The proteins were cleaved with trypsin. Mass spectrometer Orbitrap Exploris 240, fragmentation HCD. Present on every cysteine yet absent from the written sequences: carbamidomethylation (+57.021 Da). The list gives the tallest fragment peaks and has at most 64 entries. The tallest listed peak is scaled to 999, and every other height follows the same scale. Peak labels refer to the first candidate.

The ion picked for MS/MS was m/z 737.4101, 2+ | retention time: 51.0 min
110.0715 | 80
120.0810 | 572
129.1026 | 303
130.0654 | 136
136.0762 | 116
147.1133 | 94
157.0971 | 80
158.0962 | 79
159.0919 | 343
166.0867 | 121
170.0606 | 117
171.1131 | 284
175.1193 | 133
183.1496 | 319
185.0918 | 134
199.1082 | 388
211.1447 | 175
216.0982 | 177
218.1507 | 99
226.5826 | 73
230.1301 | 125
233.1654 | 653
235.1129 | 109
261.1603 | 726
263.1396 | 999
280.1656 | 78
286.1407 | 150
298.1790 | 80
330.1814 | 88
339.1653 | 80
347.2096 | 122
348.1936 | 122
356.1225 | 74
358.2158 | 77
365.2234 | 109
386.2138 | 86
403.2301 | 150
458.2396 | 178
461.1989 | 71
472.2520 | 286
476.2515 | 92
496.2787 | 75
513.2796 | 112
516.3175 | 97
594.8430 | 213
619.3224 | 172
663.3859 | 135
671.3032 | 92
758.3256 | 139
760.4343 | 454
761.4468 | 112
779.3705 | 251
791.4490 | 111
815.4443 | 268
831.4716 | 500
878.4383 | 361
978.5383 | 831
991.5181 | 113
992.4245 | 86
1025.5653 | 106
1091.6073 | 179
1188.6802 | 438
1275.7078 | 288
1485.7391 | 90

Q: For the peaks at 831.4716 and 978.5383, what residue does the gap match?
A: The observed gap, 147.0667, agrees with the residue mass of phenylalanine (F), 147.0684.

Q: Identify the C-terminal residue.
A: Arginine, written R.

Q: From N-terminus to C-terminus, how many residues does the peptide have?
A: The peptide is 15 residues long.

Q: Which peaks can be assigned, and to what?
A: imm. F (120.0810), a2 (171.1131), y1 (175.1193), b2 (199.1082), internal AGS (216.0982), internal SPI-H2O (280.1656), b3 (286.1407), internal SPI (298.1790), internal PIF (358.2158), b5 (496.2787), y12 2+ (594.8430), y8 (760.4343), y9 (831.4716), y10 (978.5383), y12 (1188.6802), y13 (1275.7078)

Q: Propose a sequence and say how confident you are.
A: TPSPIFAGSTGGLLR
Conf.: 0.99

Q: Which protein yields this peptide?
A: Photosystem I reaction center subunit II-1, chloroplastic (psaD1, Q9S7H1), residues 76 to 90 (not unique: other genes encoding it, 2).

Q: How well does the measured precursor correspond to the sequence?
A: The calculated m/z is 737.4066, so the error is +4.7 ppm.

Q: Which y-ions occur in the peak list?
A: y1, y8, y9, y10, y12 and y13.

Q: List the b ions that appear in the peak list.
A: b2, b3 and b5.